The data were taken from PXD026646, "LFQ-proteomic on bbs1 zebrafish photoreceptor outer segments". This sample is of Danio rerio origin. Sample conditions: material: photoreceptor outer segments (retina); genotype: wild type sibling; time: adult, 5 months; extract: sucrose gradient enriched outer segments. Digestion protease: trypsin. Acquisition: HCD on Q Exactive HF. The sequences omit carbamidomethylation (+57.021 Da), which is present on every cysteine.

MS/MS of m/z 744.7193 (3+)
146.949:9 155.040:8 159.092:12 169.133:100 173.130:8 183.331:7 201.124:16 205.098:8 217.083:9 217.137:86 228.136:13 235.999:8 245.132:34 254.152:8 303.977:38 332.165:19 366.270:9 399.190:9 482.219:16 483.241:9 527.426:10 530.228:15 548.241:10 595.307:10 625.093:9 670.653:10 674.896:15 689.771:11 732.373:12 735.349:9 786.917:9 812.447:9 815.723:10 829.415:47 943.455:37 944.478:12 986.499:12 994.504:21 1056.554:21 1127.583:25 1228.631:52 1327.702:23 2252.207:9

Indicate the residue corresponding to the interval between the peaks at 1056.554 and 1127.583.
The residue matching the gap of 71.029 is alanine (A), residue mass 71.037.

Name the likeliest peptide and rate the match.
LMSESLMLVTALNPHIGYDK
Est. probability: 99%

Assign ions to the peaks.
482.219 is y4, 595.307 is y5, 732.373 is y6, 829.415 is y7, 943.455 is y8, 1056.554 is y9, 1127.583 is y10, 1228.631 is y11, 1327.702 is y12, 994.504 is y18(2+), 245.132 is b2, 332.165 is b3, 548.241 is b5, 530.228 is b5-18, 986.499 is b9-18, 217.137 is a2, 173.130 is int. SL-28, 201.124 is int. SL, 217.083 is int. SE, 228.136 is int. LN

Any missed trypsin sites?
There are none.